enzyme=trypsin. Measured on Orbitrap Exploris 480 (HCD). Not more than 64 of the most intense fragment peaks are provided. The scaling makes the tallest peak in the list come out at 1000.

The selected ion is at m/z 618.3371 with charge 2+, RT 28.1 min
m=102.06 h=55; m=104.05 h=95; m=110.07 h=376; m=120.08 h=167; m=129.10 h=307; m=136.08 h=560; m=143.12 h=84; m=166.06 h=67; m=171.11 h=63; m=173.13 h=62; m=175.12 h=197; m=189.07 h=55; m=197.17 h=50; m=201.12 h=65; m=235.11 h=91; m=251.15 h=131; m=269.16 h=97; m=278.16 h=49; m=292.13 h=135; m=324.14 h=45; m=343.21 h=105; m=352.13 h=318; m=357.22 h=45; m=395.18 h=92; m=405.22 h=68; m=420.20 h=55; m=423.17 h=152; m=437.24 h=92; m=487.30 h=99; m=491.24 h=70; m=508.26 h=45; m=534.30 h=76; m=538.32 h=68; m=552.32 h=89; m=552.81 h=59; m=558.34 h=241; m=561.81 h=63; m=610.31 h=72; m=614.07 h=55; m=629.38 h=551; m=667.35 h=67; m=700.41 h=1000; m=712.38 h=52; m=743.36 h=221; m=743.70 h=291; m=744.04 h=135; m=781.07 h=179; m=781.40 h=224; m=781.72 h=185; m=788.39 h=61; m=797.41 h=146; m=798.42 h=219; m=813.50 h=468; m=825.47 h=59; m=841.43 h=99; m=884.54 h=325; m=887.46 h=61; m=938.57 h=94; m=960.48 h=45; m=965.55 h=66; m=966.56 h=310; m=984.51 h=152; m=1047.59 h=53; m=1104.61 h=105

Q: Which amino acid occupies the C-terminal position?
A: Arginine [R].

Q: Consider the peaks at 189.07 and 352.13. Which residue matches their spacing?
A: A residue mass of 163.06, that of tyrosine (Y), matches the observed gap of 163.06.

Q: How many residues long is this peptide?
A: Length: 12 residues.

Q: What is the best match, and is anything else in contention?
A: MGYALAAAAIQR (prob. 0.99)

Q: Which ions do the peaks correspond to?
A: 104.05: immonium M; 136.08: immonium Y; 175.12: y1; 189.07: b2; 235.11: YA internal; 292.13: GYA internal; 324.14: a3; 352.13: b3; 395.18: a4; 405.22: GYAL internal; 423.17: b4; 487.30: y4; 552.81: y11^2; 558.34: y5; 629.38: y6; 700.41: y7; 813.50: y8; 884.54: y9; 1047.59: y10; 1104.61: y11

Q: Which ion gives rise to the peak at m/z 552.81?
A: Peak m/z 552.81 -> y11^2: the last 11 residues (GYALAAAAIQR), charge 2+.

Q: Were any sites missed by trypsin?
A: None present.